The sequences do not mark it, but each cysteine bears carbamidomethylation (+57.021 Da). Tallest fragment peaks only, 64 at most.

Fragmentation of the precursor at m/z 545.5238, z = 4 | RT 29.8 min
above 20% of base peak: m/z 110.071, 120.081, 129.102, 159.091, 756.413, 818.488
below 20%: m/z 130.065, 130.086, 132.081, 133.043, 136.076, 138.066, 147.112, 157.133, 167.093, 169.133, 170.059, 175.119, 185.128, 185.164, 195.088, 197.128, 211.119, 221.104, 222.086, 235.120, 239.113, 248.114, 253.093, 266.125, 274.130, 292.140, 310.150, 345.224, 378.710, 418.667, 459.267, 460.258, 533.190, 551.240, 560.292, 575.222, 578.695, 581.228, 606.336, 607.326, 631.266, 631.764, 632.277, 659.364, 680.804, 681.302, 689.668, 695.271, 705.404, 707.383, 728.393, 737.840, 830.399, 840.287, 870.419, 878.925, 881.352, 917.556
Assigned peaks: 175.119 y1, 345.224 y3, 459.267 y4, 606.336 y5, 705.404 y6, 818.488 y7, 917.556 y8, 830.399 y14(2+), 878.925 y15(2+), 185.128 b2, 631.764 b11(2+), 681.302 b12(2+), 737.840 b13(2+), 870.419 y15-17(2+), 157.133 a2, 211.119 internal TH-28, 221.104 internal TH-18, 235.120 internal HP, 239.113 internal TH, 292.140 internal ATH-18, 310.150 internal ATH, 110.071 imm. H, 120.081 imm. F, 133.043 imm. C(cam)
Match: LATHPSCNN[+0.9840]EHVIVFNGIR
Chance of being right: 55%
Alternative assignments: LATHPSCN[+0.9840]NEHVIVFNGIR 40%
Positional isomers that this scan does not fully resolve.
Protein's organism: Homo sapiens

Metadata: Taxon: Homo sapiens. Fragment ions were generated by HCD.